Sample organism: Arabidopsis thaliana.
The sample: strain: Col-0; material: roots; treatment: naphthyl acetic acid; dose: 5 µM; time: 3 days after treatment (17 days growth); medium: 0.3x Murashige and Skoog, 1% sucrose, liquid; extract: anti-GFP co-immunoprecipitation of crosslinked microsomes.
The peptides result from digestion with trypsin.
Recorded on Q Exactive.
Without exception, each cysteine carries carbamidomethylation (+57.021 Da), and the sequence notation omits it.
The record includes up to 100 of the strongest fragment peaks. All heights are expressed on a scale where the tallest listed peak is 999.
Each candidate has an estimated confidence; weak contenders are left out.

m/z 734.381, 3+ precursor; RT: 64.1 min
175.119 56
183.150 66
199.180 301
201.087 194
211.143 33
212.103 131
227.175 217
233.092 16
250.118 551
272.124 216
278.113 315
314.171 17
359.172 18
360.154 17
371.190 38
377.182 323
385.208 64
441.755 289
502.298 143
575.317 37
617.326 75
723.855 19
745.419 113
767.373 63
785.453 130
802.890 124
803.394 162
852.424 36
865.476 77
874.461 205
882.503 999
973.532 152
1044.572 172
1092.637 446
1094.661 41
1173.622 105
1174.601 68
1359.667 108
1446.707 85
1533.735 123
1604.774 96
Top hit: ILAEAVASSGEEAVEKDEVVR - very strong, 99%
Elemental formula: C93H157N25O36; Precursor neutral mass: 2200.121 Da
Peak assignments:
m/z 175.12: y1
m/z 199.18: a2
m/z 227.18: b2
m/z 272.12: internal AEA
m/z 314.17: internal LAE
m/z 371.19: internal AEAV
m/z 385.21: internal LAEA
m/z 502.30: y4
m/z 617.33: y5
m/z 723.86: y13^2+
m/z 745.42: y6
m/z 767.37: y14^2+
m/z 802.89: y15^2+
m/z 803.39: y15^2+ 13C
m/z 852.42: y16^2+
m/z 874.46: y7
m/z 973.53: y8
m/z 1044.57: y9
m/z 1359.67: y12
m/z 1446.71: y13
m/z 1533.74: y14
m/z 1604.77: y15
Probably mixed in: NYVPLPPINNSIK, charge 2, m/z 734.91; its peaks: b2 278.11, b3 377.18, y5 575.32, y7 785.45, y8 882.50, y10 1092.64